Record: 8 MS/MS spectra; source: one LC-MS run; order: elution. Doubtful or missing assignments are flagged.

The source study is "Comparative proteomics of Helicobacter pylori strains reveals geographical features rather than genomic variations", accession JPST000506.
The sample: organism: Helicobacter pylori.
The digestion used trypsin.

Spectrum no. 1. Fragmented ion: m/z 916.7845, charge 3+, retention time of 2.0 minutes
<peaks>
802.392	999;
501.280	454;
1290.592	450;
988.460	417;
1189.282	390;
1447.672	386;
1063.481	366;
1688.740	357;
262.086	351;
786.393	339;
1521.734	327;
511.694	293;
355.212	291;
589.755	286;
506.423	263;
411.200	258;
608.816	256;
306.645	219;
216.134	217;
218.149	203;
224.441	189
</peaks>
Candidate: not identified

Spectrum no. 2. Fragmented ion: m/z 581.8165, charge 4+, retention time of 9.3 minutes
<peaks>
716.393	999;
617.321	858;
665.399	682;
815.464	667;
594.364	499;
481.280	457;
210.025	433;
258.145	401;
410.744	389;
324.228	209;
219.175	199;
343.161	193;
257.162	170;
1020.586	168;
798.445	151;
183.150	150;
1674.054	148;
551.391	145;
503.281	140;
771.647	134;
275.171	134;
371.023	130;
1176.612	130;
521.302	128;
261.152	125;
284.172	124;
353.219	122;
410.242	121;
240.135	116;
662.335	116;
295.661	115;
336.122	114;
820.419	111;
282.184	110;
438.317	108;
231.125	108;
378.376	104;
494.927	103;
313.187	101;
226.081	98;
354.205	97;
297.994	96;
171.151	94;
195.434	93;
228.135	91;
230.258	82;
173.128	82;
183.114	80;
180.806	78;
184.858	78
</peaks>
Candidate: no peptide assigned

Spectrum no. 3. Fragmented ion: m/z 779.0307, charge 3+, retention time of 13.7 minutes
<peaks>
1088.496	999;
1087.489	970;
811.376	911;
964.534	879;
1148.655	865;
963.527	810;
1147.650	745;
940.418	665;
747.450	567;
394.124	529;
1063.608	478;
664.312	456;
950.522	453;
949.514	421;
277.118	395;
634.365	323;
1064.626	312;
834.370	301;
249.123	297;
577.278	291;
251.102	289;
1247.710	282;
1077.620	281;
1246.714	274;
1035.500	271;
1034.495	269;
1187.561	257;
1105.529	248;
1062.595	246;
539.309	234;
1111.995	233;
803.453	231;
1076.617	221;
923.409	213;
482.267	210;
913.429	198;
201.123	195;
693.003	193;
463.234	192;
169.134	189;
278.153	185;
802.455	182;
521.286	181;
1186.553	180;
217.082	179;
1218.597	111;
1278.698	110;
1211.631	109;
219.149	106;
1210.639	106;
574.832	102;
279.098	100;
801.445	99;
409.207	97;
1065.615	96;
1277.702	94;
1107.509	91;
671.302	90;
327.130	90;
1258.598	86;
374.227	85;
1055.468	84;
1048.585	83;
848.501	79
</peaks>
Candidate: none found

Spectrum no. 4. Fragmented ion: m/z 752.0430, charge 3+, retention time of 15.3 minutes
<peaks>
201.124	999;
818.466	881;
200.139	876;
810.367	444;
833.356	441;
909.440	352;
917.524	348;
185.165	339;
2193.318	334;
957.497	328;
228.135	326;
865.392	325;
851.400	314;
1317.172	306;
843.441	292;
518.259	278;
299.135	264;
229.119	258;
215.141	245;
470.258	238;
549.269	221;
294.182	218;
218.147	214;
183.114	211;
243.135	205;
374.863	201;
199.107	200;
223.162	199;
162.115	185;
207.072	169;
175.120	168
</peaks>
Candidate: no confident match

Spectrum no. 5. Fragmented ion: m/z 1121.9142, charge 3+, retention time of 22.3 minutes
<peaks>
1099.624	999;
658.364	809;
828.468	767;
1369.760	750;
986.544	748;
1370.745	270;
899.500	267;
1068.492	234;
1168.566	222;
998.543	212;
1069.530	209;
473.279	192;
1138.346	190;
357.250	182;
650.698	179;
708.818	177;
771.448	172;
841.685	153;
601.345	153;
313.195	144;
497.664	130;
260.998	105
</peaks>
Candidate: none found

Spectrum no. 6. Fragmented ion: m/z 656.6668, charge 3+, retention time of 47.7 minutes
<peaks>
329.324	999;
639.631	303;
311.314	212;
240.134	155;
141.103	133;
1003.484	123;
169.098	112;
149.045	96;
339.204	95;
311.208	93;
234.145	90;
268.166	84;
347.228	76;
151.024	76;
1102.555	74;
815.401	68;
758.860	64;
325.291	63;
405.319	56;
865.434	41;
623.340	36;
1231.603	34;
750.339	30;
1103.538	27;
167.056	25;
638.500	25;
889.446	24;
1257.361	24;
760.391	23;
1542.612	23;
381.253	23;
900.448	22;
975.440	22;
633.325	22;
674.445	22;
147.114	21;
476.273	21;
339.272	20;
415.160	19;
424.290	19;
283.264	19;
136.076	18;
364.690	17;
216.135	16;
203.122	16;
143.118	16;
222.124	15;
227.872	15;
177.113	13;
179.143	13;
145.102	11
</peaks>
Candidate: unidentified

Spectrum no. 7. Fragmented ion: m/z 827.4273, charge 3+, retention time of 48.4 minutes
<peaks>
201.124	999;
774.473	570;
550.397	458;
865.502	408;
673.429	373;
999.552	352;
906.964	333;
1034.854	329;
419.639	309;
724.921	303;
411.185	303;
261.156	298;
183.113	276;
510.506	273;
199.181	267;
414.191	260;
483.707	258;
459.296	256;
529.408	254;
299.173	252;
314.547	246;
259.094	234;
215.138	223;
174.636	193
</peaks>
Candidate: no reliable match

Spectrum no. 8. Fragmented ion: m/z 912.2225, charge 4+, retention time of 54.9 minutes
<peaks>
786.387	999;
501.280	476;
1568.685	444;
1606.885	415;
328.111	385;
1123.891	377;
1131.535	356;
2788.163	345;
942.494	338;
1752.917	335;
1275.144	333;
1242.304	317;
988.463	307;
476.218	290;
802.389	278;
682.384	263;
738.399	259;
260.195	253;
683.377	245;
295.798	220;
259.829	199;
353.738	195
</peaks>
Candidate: no confident match